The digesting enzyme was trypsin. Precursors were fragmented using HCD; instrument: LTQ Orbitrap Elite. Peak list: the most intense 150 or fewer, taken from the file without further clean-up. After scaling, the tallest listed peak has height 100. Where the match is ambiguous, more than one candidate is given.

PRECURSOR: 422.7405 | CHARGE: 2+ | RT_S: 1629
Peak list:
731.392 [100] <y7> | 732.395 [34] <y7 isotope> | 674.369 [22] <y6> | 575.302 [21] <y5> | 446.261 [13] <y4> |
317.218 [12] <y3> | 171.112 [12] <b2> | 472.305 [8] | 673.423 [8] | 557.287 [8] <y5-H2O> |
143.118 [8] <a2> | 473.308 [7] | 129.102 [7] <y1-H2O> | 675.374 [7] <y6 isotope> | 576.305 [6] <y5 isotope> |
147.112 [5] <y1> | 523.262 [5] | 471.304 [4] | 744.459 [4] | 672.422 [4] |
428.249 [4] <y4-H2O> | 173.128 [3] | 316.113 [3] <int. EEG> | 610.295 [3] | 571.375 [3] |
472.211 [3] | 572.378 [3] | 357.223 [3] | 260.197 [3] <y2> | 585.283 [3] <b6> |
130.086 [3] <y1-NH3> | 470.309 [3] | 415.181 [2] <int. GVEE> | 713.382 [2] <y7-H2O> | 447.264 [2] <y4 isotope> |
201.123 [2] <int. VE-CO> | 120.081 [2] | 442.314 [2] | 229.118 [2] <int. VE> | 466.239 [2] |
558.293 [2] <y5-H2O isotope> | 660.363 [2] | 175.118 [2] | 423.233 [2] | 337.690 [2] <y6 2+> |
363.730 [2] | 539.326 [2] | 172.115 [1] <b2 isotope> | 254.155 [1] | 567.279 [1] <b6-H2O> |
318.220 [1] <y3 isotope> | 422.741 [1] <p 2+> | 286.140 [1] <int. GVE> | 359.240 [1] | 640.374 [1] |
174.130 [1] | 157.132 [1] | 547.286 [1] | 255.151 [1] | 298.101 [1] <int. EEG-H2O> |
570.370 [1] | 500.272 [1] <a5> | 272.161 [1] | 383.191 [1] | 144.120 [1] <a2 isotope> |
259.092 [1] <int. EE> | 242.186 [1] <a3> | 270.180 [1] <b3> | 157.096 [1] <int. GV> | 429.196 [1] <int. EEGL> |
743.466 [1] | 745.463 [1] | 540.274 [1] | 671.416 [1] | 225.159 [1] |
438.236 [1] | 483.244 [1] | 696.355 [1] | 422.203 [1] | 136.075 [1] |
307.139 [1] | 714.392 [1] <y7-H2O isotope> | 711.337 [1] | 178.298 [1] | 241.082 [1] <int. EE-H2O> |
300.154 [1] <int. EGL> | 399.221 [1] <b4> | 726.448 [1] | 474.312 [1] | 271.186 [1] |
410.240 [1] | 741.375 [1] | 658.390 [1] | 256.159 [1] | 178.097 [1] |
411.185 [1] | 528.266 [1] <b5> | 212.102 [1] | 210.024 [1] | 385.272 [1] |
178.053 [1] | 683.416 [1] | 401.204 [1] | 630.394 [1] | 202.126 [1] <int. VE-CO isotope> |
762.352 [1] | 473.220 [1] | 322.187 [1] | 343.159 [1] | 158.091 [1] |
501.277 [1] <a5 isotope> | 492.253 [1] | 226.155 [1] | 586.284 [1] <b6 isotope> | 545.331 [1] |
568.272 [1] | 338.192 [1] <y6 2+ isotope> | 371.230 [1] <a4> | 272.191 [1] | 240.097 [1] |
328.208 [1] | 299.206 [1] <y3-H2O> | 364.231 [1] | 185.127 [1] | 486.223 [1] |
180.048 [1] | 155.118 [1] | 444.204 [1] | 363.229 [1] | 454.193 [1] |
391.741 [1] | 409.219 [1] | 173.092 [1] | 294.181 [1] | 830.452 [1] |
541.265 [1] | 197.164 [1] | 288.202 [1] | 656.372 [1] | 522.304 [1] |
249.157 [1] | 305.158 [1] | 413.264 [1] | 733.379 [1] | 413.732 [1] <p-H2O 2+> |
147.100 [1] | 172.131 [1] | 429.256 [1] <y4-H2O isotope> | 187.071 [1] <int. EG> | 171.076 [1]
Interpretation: LGVEEGLK (prob. 0.99)
Modified residues: none
Precursor neutral mass: 843.466 Da